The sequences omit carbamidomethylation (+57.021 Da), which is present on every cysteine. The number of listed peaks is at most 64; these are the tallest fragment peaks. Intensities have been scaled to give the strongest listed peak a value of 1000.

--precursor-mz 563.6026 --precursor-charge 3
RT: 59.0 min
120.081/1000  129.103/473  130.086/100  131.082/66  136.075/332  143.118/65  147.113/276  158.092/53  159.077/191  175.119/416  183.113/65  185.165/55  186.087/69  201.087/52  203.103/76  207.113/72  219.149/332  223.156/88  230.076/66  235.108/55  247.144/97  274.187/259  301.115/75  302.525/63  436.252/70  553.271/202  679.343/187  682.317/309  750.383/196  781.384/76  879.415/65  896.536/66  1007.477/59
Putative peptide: VFFSNSGAEANEAAFK
Match probability: 99%
Other contenders: nothing close
Modifications: none; Theoretical neutral mass: 1687.7842 Da; Matched intensity: 63%; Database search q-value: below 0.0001; Precursor neutral mass: 1687.786 Da
Marked peaks:
* 120.081 = imm(F)
* 129.103 = y1-H2O
* 219.149 = a2
* 682.317 = b6
* 147.113 = y1
* 750.383 = y7
* 679.343 = y6
* 130.086 = y1-NH3
* 247.144 = b2
* 207.113 = int FS-CO
* 436.252 = y4
* 186.087 = int AN
* 879.415 = y8
* 183.113 = y3^2+
* 1007.477 = y10
* 235.108 = int FS
* 158.092 = int AN-CO
* 201.087 = int AE

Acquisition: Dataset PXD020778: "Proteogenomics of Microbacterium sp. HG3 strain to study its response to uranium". The sample was taken from Microbacterium sp. Sample conditions: strain: HG3. Protease for the digest: trypsin. The mass spectrometer used for acquisition was Q Exactive HF.